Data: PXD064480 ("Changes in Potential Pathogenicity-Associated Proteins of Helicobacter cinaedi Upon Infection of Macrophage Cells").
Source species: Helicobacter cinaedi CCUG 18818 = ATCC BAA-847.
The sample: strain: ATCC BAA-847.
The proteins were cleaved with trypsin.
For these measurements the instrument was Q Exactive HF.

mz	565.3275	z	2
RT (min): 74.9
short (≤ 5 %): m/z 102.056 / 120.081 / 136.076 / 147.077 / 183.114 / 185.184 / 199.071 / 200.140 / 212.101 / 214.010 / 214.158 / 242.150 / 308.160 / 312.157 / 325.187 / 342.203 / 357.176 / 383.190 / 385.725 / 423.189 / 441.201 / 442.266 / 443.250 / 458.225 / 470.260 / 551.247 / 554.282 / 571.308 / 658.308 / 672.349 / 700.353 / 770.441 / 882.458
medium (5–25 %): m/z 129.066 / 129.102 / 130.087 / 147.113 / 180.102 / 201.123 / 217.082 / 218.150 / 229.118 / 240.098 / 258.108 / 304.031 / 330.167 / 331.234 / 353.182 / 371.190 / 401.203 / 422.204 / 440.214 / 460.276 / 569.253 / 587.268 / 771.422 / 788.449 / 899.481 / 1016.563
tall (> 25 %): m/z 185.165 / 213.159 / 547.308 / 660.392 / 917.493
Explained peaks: E immonium = 102.056, y1-H2O = 129.102, y1-NH3 = 130.087, y1 = 147.113, a2 = 185.165, internal SE-H2O = 199.071, y2-H2O = 200.140, y2-NH3 = 201.123, b2 = 213.159, internal SE = 217.082, y2 = 218.150, internal VE = 229.118, internal EQ-H2O = 240.098, internal QI = 242.150, internal EQ = 258.108, internal ISE-H2O = 312.157, internal ISE = 330.167, y3 = 331.234, b3 = 342.203, internal EQI-H2O = 353.182, internal VEQ = 357.176, internal EQI = 371.190, y7-H2O^2 = 385.725, internal SELA = 401.203, y4-H2O = 442.266, y4-NH3 = 443.250, internal EQIS = 458.225, y4 = 460.276, b4 = 470.260, y5 = 547.308, y6 = 660.392, y7-H2O = 770.441, y7-NH3 = 771.422, y7 = 788.449, y8-H2O = 899.481, y8 = 917.493, y9 = 1016.563
Best hit: LVEQISELAK
Confidence in the match: confident
Modified residues: none; Elemental formula: C50H88N12O17; Theoretical neutral mass: 1128.6390 Da; Intensity explained: 82%; Protein match: DNA gyrase subunit A (gyrA, A0ABN0BA72); Residues: 272-281; Organism: Helicobacter cinaedi